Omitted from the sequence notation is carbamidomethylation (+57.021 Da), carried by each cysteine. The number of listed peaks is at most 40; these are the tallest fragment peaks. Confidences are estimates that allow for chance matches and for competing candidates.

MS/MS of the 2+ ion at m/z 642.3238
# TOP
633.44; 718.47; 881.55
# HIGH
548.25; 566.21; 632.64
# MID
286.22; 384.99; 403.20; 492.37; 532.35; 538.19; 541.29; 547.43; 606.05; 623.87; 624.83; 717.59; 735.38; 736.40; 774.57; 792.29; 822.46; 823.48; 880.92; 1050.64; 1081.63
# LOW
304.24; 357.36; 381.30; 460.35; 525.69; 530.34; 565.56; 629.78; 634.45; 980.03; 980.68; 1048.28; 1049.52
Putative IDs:
1. MATVYPEPQNK[Label:13C(6)]	99%
Calculated mass: 1282.6323 Da
Mass error: +0.6 ppm
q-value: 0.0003
Protein match: NADP-dependent malic enzyme (Me1, P06801)
Residues: 526-536
Order not fixed by the main ion series: M1-A2, P6-E7, P8-K11
Ions assigned: 718.47 y6 | 633.44 prec-H2O²⁺ | 881.55 y7 | 548.25 b5-H2O | 566.21 b5 | 492.37 y4 | 792.29 b7 | 774.57 b7-H2O | 532.35 y9-H2O²⁺ | 286.22 b3-H2O | 1081.63 y9 | 403.20 b4 | 541.29 y9²⁺ | 304.24 b3 | 980.68 y8

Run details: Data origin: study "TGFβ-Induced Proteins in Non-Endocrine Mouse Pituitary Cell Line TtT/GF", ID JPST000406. Organism: Mus musculus. Sample details: strain: TtT/GF; material: cultured cells; silac mix: vehicle (light) and TGFβ (heavy); fraction: fraction 10. The proteins had been digested by trypsin. Acquisition instrument: LTQ Orbitrap. Fragments were measured at unit resolution, so match them within 0.5 m/z.